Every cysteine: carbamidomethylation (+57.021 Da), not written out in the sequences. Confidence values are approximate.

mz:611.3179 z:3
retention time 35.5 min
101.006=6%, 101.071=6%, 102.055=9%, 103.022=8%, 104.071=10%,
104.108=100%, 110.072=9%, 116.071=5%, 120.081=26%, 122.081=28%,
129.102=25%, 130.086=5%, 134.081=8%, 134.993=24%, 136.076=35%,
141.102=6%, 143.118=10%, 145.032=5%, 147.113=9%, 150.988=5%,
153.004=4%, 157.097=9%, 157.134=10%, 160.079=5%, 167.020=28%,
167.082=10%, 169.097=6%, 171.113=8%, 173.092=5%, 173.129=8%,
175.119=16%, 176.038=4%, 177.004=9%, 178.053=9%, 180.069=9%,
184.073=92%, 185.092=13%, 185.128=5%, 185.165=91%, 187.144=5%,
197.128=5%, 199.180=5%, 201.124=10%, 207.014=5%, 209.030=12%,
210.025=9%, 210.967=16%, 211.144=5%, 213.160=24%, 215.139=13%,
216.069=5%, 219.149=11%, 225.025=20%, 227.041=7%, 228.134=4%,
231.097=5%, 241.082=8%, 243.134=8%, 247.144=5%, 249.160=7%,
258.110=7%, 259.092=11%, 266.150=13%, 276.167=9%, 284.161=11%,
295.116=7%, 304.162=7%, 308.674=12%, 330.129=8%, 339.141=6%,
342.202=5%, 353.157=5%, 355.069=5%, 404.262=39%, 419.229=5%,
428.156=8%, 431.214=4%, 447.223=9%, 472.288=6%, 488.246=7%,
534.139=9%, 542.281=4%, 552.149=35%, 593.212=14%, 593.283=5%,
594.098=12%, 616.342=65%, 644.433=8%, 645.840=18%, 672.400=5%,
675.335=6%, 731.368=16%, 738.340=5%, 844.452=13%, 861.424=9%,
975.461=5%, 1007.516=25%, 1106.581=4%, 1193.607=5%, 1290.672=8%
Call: VIEEAPSVYIDPDTRK
Reliability: 99%
Other candidates: nothing close
Modifications: none
Molecular formula: C81H130N20O28
Explained intensity: 35%
Bonds covered: 11 of 15
Precursor neutral mass: 1830.932 Da
Residues whose order the peaks leave open: V1-I2, E4-A5, P12-D13, T14-R15
Peak assignments: 102.055 -> imm. E, 129.102 -> y1-H2O, 130.086 -> y1-NH3, 136.076 -> imm. Y, 147.113 -> y1, 185.165 -> a2, 213.160 -> b2, 266.150 -> PSV-H2O internal, 284.161 -> PSV internal, 308.674 -> y5++, 330.129 -> EEA internal, 342.202 -> b3, 404.262 -> y3, 447.223 -> PSVY internal, 542.281 -> b5, 616.342 -> y5, 645.840 -> y11++, 675.335 -> PSVYID internal, 731.368 -> y6, 844.452 -> y7, 1007.516 -> y8, 1106.581 -> y9, 1193.607 -> y10, 1290.672 -> y11

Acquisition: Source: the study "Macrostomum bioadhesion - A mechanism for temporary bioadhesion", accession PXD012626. Biological source: Macrostomum lignano. Conditions of this sample: strain: DV1. The proteins underwent trypsin digestion. MS instrument: Q Exactive | fragmentation: HCD.